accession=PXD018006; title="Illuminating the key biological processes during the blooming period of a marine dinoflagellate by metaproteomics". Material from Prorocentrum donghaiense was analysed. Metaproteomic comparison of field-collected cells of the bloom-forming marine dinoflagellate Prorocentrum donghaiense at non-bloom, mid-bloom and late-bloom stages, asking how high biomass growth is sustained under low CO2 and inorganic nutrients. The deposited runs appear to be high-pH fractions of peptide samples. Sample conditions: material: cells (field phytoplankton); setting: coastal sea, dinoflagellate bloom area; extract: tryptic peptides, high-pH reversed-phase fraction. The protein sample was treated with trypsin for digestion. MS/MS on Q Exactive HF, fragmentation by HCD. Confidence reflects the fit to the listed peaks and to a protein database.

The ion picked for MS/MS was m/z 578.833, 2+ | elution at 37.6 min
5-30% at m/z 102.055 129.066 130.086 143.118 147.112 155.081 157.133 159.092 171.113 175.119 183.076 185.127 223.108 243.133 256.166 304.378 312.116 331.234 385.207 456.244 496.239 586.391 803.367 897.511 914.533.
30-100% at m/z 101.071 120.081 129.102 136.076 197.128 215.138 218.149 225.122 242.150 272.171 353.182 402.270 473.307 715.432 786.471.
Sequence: ELQAELAALAK
Posterior probability: 99%
Calculated monoisotopic mass: 1155.6499 Da
Share of listed intensity explained: 63%
Cleavages seen: 9 of 10
From protein: Uncharacterized protein (PCOR1329_LOCUS43782, A0ABN9U0F0)
Assignments: 147.112 = y1 +K; 218.149 = y2 +A; 331.234 = y3 +L; 402.270 = y4 +A; 473.307 = y5 +A; 586.391 = y6 +L; 715.432 = y7 +E; 786.471 = y8 +A; 914.533 = y9 +Q; 243.133 = b2 +EL; 129.102 = y1-H2O; 130.086 = y1-NH3; 225.122 = b2-H2O; 353.182 = b3-H2O; 102.055 = a1; 215.138 = a2; 157.133 = int LA-CO; 185.127 = int LA; 242.150 = int LQ; 256.166 = int LAA; 385.207 = int AELA; 101.071 = imm. Q